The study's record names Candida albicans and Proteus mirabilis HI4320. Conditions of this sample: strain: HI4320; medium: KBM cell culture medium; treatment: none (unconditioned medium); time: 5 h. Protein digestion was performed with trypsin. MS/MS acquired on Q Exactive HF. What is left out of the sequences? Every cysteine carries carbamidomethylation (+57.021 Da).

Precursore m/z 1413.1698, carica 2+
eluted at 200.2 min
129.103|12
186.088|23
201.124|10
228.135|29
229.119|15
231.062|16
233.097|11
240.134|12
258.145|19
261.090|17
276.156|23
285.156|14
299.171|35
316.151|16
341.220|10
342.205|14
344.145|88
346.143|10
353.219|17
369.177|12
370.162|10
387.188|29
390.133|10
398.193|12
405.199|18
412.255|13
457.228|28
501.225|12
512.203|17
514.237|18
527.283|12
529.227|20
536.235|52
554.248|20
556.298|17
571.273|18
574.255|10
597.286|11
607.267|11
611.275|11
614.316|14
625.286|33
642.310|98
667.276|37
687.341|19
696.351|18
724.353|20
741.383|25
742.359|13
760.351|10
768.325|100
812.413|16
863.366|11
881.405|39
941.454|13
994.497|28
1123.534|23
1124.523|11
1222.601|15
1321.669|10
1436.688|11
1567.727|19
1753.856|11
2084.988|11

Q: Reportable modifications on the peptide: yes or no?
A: No modifications to list.

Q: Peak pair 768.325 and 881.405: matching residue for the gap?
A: Peak-to-peak difference 113.080; matches leucine or isoleucine (L/I), residue mass 113.084.

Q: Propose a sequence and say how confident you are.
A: DDILNAVAEMSVMDVVELITMMEEK [high]

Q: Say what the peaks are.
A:
- y1-H2O, 129.103
- internal-NA, 186.088
- internal-DI-CO, 201.124
- internal-LN, 228.135
- internal-DI, 229.119
- b2, 231.062
- internal-TM, 233.097
- y2-H2O, 258.145
- internal-EM, 261.090
- y2, 276.156
- internal-NAV, 285.156
- internal-LNA, 299.171
- a3, 316.151
- internal-ILN, 341.220
- b3, 344.145
- internal-VMD, 346.143
- y3-H2O, 387.188
- internal-MEE, 390.133
- y3, 405.199
- internal-ILNA, 412.255
- b4, 457.228
- y4, 536.235
- b5-NH3, 554.248
- b5, 571.273
- a6, 614.316
- b6-NH3, 625.286
- b6, 642.310
- y5, 667.276
- b7-NH3, 724.353
- b7, 741.383
- y6, 768.325
- b8, 812.413
- y7, 881.405
- b9, 941.454
- y8, 994.497
- y9, 1123.534
- y10, 1222.601
- y11, 1321.669
- y12, 1436.688
- y13, 1567.727
- y15, 1753.856
- y18, 2084.988